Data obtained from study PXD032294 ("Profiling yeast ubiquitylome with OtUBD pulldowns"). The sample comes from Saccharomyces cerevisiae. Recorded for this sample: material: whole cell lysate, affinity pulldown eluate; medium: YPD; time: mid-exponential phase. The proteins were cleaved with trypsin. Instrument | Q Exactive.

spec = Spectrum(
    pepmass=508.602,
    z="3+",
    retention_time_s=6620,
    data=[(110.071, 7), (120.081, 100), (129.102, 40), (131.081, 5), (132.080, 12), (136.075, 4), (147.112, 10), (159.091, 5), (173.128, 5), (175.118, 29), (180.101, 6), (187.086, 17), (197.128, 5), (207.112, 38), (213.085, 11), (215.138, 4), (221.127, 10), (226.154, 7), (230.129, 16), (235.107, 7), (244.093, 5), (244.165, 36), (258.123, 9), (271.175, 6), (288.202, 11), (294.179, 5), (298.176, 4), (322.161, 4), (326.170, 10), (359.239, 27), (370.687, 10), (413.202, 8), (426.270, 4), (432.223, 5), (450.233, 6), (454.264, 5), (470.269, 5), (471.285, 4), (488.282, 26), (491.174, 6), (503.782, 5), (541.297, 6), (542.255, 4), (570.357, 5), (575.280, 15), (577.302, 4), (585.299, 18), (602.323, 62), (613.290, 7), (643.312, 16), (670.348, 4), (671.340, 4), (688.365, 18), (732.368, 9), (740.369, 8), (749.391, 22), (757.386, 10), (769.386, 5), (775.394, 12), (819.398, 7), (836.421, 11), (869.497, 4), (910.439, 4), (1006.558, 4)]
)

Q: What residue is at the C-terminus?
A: Arginine, written R.

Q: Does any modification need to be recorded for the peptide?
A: The answer is no.

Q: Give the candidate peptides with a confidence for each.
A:
1) SFKPDISFNEALR: confident, 99%

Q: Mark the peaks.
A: 120.08 -> imm F | 602.32 -> y(5) | 207.11 -> a(2) | 175.12 -> y(1) | 359.24 -> y(3) | 488.28 -> y(4) | 749.39 -> y(6) | 688.37 -> b(6) | 585.30 -> y(5)-NH3 | 575.28 -> b(5) | 775.39 -> b(7) | 213.09 -> internal PD | 288.20 -> y(2) | 836.42 -> y(7) | 326.17 -> internal PDI | 757.39 -> b(7)-H2O | 732.37 -> y(6)-NH3 | 413.20 -> internal PDIS | 819.40 -> y(7)-NH3 | 235.11 -> b(2) | 226.15 -> internal KP | 271.18 -> y(2)-NH3 | 244.09 -> internal NE | 454.26 -> internal KPDI | 470.27 -> y(4)-H2O | 670.35 -> b(6)-H2O | 671.34 -> b(6)-NH3

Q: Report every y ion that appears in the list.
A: y1, y2, y3, y4, y5, y6 and y7.

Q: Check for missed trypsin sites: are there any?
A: Count: 0.

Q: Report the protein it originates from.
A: UBX domain-containing protein 2 (UBX2, Q04228), residues 213 to 225.